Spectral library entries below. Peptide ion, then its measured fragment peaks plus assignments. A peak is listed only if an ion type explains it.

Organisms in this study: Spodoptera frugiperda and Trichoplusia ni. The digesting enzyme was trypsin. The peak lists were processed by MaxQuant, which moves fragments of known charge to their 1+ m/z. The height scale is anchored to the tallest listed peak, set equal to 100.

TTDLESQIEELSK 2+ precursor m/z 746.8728
    129.103 / 19% "y1-H2O"
    130.086 / 45% "y1-NH3"
    147.113 / 18% "y1"
    175.108 / 48% "a2"
    185.092 / 25% "b2-H2O"
    203.104 / 23% "b2"
    234.145 / 26% "y2"
    300.120 / 46% "b3-H2O"
    318.130 / 66% "b3"
    476.275 / 21% "y4"
    605.318 / 20% "y5"
    718.387 / 17% "y6"
    933.493 / 72% "y8"
    1062.532 / 100% "y9"
    1175.608 / 23% "y10"
    1290.634 / 74% "y11"
Match probability: 99%

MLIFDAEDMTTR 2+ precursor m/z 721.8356
    120.081 / 3% "imm(F)"
    175.119 / 3% "y1"
    199.181 / 3% "LI-CO internal"
    217.137 / 46% "a2"
    227.176 / 1% "LI internal"
    233.165 / 5% "IF-CO internal"
    245.132 / 38% "b2"
    261.160 / 2% "IF internal"
    263.101 / 1% "FD internal"
    276.167 / 2% "y2"
    334.141 / 1% "FDA internal"
    358.216 / 8% "b3"
    376.188 / 3% "IFD internal"
    377.217 / 2% "y3"
    508.255 / 14% "y4"
    623.282 / 10% "y5"
    752.326 / 11% "y6"
    823.362 / 36% "y7"
    920.386 / 1% "y8-H2O"
    921.362 / 1% "y8-NH3"
    938.390 / 54% "y8"
    1067.441 / 4% "y9-H2O"
    1085.458 / 100% "y9"
    1180.533 / 2% "y10-H2O"
    1198.542 / 48% "y10"
    1311.627 / 5% "y11"
Match probability: 99%

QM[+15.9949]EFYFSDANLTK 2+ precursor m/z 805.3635
    120.081 / 14% "imm(F)"
    129.102 / 4% "y1-H2O"
    130.086 / 2% "y1-NH3"
    136.075 / 9% "imm(Y)"
    147.113 / 13% "y1"
    212.103 / 3% "b2-CH4SO"
    215.139 / 2% "LT internal"
    230.149 / 3% "y2-H2O"
    248.161 / 31% "y2"
    258.091 / 11% "b2-H2O"
    259.075 / 69% "b2-NH3"
    276.101 / 18% "b2"
    283.145 / 4% "FY-CO internal"
    311.140 / 8% "FY internal"
    361.246 / 5% "y3"
    387.134 / 10% "b3-H2O"
    388.117 / 94% "b3-NH3"
    405.142 / 3% "b3"
    424.152 / 5% "M[+15.9949]EF internal"
    458.264 / 3% "y4-NH3"
    475.289 / 14% "y4"
    534.203 / 10% "b4-H2O"
    535.186 / 30% "b4-NH3"
    546.325 / 22% "y5"
    661.353 / 14% "y6"
    697.266 / 5% "b5-H2O"
    730.366 / 3% "y7-H2O"
    748.383 / 55% "y7"
    844.343 / 4% "b6-H2O"
    877.433 / 9% "y8-H2O"
    895.452 / 100% "y8"
    1040.503 / 4% "y9-H2O"
    1041.489 / 3% "y9-NH3"
    1046.388 / 9% "b8-H2O"
    1058.514 / 78% "y9"
    1117.428 / 4% "b9-H2O"
    1205.590 / 18% "y10"
    1231.478 / 12% "b10-H2O"
    1316.602 / 4% "y11-H2O"
    1334.620 / 20% "y11"
    1345.532 / 4% "b11-NH3"
Match probability: 99%